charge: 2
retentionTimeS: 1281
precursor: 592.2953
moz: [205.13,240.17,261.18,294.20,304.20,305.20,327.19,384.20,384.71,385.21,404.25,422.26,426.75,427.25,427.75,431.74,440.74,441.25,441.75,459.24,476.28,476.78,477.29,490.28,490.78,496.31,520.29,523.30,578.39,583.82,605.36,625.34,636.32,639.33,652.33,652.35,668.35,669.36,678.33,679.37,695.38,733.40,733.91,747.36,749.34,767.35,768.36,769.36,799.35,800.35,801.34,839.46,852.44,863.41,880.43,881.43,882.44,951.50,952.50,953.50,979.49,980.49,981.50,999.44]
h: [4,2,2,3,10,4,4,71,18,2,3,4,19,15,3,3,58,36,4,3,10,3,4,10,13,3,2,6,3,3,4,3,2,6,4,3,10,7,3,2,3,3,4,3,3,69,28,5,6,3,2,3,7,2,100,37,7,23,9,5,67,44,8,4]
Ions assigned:
205.13	y1
304.20	y2
294.20	b2
422.26	b3
523.30	b4
652.33	b5
767.35	b6
384.20	b6²⁺
880.43	b7
440.74	b7²⁺
979.49	b8
490.28	b8²⁺
404.25	b3-H2O
749.34	b6-H2O
863.41	b7-NH3
951.50	a8
768.36	b6+i
881.43	b7+i
980.49	b8+i
Best candidate: RHQTEDLVW
Estimated confidence: 99%
Close rivals: none close
Modifications: none | Explained intensity: 67% | Bond coverage: 7 of 8 | Taxon: Homo sapiens

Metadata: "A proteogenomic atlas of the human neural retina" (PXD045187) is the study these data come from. This sample is of Homo sapiens origin. Conditions of this sample: material: neural retina; clinical group: healthy (no visual impairment). Peptides were generated by digestion with chymotrypsin. Instrument | timsTOF Pro 2. The fragment scans are low resolution (about ±0.5 m/z).